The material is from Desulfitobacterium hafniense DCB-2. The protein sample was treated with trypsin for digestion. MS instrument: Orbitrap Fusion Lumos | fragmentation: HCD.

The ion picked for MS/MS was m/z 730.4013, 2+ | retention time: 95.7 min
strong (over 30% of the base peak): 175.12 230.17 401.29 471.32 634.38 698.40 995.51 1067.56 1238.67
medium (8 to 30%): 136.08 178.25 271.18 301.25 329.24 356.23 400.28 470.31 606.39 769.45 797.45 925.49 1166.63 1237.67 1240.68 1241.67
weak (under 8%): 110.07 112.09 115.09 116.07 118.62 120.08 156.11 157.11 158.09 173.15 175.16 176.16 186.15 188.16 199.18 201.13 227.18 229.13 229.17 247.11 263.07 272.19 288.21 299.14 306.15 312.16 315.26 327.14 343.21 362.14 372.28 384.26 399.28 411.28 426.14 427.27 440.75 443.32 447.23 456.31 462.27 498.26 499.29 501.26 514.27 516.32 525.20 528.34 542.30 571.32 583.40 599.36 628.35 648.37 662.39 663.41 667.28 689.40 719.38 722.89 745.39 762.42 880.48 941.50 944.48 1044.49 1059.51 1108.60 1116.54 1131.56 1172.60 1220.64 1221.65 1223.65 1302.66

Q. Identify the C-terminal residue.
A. R (arginine).

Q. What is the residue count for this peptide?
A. The peptide is 10 residues long.

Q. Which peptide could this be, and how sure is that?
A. (+229.16)-VAAYYM(+15.99)DILR
Assignment confidence: near certain

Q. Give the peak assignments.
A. 175.12 [y1], 288.21 [y2], 401.29 [y3], 516.32 [y4], 1131.56 [y9], 329.24 [b1], 400.28 [b2], 471.32 [b3], 634.38 [b4], 797.45 [b5], 944.48 [b6], 1059.51 [b7], 1172.60 [b8], 157.11 [y1-18], 158.09 [y1-17], 271.18 [y2-17], 384.26 [y3-17], 499.29 [y4-17], 599.36 [y5-64], 762.42 [y6-64], 925.49 [y7-64], 1067.56 [y9-64], 880.48 [b6-64], 995.51 [b7-64], 1108.60 [b8-64], 301.25 [a1], 372.28 [a2], 443.32 [a3], 606.39 [a4], 769.45 [a5], 698.40 [parent-64(2+)], 306.15 [internal-AAY], 426.14 [internal-YM(+15.99)D], 112.09 [imm(R-17)], 136.08 [imm(Y)], 230.17 [whole tag]

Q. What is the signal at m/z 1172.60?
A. At m/z 1172.60 the ion is b8, which denotes the first 8 residues (VAAYYMDI), charge 1+.